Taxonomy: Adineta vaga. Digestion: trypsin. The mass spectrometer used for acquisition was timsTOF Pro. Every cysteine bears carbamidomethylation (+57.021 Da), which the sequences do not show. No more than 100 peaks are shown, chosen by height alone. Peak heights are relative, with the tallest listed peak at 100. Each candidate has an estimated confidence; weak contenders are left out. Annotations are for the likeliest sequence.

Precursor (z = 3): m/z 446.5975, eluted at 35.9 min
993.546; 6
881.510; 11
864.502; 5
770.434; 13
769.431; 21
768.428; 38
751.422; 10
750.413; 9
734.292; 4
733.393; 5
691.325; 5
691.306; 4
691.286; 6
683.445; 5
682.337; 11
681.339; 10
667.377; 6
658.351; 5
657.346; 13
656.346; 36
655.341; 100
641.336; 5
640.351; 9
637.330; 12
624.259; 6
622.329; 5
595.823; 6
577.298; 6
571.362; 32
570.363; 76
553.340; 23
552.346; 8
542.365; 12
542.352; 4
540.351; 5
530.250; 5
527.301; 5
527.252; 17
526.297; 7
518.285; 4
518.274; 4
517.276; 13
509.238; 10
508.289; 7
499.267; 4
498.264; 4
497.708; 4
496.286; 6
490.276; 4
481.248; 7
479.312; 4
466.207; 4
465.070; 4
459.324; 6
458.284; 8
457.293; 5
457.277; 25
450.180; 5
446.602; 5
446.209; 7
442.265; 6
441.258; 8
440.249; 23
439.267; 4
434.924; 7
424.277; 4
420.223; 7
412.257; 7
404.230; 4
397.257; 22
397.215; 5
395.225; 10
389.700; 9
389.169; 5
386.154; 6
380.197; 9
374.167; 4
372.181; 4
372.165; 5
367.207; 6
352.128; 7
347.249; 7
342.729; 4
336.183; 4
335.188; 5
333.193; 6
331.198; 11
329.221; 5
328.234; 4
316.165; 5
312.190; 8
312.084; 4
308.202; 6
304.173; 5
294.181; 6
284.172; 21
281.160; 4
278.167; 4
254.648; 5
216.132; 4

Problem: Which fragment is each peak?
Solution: 655.34 (y5) | 570.36 (b5) | 768.43 (y6) | 656.35 (y5 M+1) | 571.36 (b5 M+1) | 457.28 (b4) | 553.34 (b5-NH3) | 440.25 (b4-NH3) | 397.26 (y3) | 284.17 (y2) | 769.43 (y6 M+1) | 657.35 (y5 M+2) | 770.43 (y6 M+2) | 637.33 (y5-H2O) | 542.37 (a5) | 881.51 (y7) | 509.24 (int(EELH)) | 750.41 (y6-H2O) | 552.35 (b5-H2O) | 441.26 (y7 2+) | 458.28 (b4 M+1) | 312.19 (b3-NH3) | 508.29 (y4-H2O) | 526.30 (y4) | 442.27 (int(SLQI)) | 496.29 (y8-H2O 2+) | 254.65 (y4-H2O 2+) | 658.35 (y5 M+3) | 446.60 (prec 3+) | 683.45 (b6) | 527.30 (y4 M+1) | 329.22 (b3) | 216.13 (b2) | 439.27 (b4-H2O)

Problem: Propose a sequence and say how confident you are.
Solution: KSLQILEELHK (99%)

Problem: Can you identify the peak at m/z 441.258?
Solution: m/z 441.258 is due to y7 2+, that is, the last 7 residues (ILEELHK), charge 2+.

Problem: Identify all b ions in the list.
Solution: b2, b3, b4, b5 and b6.

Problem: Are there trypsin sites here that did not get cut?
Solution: Missed cleavages: 1; C-terminal to K1.